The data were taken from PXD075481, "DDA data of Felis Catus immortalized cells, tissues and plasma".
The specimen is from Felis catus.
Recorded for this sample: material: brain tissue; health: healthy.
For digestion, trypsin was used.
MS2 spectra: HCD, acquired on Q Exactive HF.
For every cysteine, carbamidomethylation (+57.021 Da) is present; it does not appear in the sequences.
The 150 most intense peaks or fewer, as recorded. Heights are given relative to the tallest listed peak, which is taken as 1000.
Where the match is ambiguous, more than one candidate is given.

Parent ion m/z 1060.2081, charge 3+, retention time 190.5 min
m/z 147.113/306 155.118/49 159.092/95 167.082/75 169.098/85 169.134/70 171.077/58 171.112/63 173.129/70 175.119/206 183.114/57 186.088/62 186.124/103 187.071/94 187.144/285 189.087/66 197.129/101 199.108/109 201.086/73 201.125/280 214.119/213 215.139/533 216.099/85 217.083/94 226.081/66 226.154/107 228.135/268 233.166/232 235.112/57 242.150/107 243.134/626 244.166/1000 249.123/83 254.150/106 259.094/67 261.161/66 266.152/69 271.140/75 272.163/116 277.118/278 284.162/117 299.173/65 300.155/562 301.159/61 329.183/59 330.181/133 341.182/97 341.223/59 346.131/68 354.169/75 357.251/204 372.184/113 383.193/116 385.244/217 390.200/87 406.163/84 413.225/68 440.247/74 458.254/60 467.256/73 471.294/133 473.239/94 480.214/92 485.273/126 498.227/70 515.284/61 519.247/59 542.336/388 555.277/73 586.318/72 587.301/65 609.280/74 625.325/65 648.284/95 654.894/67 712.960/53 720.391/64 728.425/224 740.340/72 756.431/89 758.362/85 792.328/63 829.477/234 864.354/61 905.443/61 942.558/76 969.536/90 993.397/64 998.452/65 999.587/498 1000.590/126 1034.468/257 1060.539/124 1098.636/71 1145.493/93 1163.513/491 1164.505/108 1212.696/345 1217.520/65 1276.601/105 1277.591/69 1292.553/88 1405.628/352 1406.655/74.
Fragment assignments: 147.113 [y1], 244.166 [y2], 357.251 [y3], 471.294 [y4], 542.336 [y5], 728.425 [y7], 829.477 [y8], 942.558 [y9], 999.587 [y10], 1098.636 [y11], 1212.696 [y12], 243.134 [b2], 300.155 [b3], 758.362 [b7], 905.443 [b8], 1034.468 [b9], 1163.513 [b10], 1276.601 [b11], 1405.628 [b12], 226.154 [y2-H2O], 740.340 [b7-H2O], 1145.493 [b10-H2O], 215.139 [a2], 272.163 [a3], 171.077 [internal ST-H2O], 171.112 [internal GL], 173.129 [internal LS-CO], 183.114 [internal LS-H2O], 186.088 [internal AN], 186.124 [internal NV-CO], 187.071 [internal EG], 189.087 [internal ST], 201.125 [internal LS], 214.119 [internal NV], 217.083 [internal TD], 228.135 [internal IN], 233.166 [internal FL-CO], 249.123 [internal EF-CO], 259.094 [internal EE], 261.161 [internal FL], 271.140 [internal NVG], 277.118 [internal EF], 299.173 [internal ANL], 329.183 [internal TIN], 390.200 [internal LEF], 406.163 [internal EFE], 519.247 [internal FEEL], 301.159 [b3 isotope], 1000.590 [y10 isotope]
Candidate: IEGLTDEFEELEFLSTINVGLTSVANLPK
ID confidence: 99%
Mods: none; Formula: C143H228N32O49; Intensity explained: 66%; Bonds covered: 19 of 28; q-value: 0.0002; Precursor neutral mass: 3177.602 Da; Order not fixed by the main ion series: I1-E2, L4-E7, F13-I17, S23-V24